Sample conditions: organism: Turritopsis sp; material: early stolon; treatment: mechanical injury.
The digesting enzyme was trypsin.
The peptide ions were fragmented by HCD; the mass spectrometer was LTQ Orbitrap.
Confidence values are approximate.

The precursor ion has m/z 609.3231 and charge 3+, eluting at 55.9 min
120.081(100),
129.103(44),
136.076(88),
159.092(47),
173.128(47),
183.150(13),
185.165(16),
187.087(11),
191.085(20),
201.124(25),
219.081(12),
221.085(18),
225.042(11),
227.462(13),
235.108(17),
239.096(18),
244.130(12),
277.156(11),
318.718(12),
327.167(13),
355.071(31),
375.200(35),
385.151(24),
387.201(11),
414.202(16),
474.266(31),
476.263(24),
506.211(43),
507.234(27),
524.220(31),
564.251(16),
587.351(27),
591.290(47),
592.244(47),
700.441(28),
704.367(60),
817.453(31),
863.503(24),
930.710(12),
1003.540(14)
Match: MSLAPTQSFYLIVNNK
Confidence: 90%
Modified residues: none
Chemical formula: C83H132N20O24S
Theoretical neutral mass: 1824.9444 Da
Error: +1.7 ppm
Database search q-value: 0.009
Measured neutral mass: 1824.947 Da
Order not fixed by the main ion series: M1-S2, L3-F9, N14-K16
Labelled peaks:
120.081(100) (F immonium),
129.103(44) (y1-H2O),
136.076(88) (Y immonium),
159.092(47) (n/a),
173.128(47) (n/a),
183.150(13) (n/a),
185.165(16) (n/a),
187.087(11) (n/a),
191.085(20) (a2),
201.124(25) (n/a),
219.081(12) (b2),
221.085(18) (n/a),
225.042(11) (n/a),
227.462(13) (n/a),
235.108(17) (n/a),
239.096(18) (n/a),
244.130(12) (y2-NH3),
277.156(11) (n/a),
318.718(12) (n/a),
327.167(13) (internal-PTQ),
355.071(31) (n/a),
375.200(35) (y3),
385.151(24) (n/a),
387.201(11) (n/a),
414.202(16) (internal-PTQS),
474.266(31) (y4),
476.263(24) (n/a),
506.211(43) (n/a),
507.234(27) (n/a),
524.220(31) (n/a),
564.251(16) (n/a),
587.351(27) (y5),
591.290(47) (n/a),
592.244(47) (n/a),
700.441(28) (y6),
704.367(60) (n/a),
817.453(31) (n/a),
863.503(24) (y7),
930.710(12) (n/a),
1003.540(14) (n/a)